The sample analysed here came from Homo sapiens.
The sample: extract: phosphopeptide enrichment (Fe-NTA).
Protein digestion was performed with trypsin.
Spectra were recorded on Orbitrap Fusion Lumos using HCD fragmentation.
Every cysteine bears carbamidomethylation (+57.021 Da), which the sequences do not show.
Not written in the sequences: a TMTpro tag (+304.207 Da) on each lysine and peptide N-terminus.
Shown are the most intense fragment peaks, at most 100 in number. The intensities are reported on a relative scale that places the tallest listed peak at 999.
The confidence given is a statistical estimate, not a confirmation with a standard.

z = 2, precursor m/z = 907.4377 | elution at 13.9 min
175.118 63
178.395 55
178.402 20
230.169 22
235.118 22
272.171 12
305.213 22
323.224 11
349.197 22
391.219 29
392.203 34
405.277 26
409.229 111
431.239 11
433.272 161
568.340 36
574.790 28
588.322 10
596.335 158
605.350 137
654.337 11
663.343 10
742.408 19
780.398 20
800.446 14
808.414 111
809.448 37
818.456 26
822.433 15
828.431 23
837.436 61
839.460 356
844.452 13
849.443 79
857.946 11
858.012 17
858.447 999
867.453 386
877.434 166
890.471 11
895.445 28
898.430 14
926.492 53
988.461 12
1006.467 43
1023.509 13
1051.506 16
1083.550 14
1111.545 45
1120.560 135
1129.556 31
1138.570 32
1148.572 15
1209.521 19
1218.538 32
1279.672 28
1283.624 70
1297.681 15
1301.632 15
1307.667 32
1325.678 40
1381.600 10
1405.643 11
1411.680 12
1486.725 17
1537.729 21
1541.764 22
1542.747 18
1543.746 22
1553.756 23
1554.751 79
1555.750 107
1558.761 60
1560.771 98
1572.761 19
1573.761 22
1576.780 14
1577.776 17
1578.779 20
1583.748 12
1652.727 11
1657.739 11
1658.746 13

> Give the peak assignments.
858.447 prec-H3PO4^2, 839.460 y7, 877.434 b5-H3PO4, 433.272 b1, 596.335 b2, 605.350 y5, 1120.560 y10-H3PO4, 409.229 y3, 808.414 b4, 1283.624 y11-H3PO4, 175.118 y1, 1111.545 b7-H3PO4, 1006.467 y8, 568.340 a2, 392.203 y3-NH3, 1307.667 b9-H3PO4, 1218.538 y10, 391.219 y3-H2O, 405.277 a1, 1541.764 b11-H3PO4, 305.213 intact tag, 235.118 PH internal, 1209.521 b7, 742.408 y6, 822.433 y7-NH3, 898.430 prec-H2O^2, 1023.509 y9-H3PO4, 1405.643 b9, 431.239 PHPV internal, 654.337 b9-H3PO4^2, 1381.600 y11, 588.322 y5-NH3

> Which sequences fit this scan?
QYPDS(ph)PHPVPHR - 0.99

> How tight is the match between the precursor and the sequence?
The expected m/z is 907.4389, making the error -1.4 ppm.

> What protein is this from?
Regulation of nuclear pre-mRNA domain-containing protein 2 (RPRD2, Q5VT52), residues 961 to 972.

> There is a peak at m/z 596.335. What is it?
Peak m/z 596.335 -> b2: the first 2 residues (QY), charge 1+.

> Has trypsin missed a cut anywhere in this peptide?
Zero.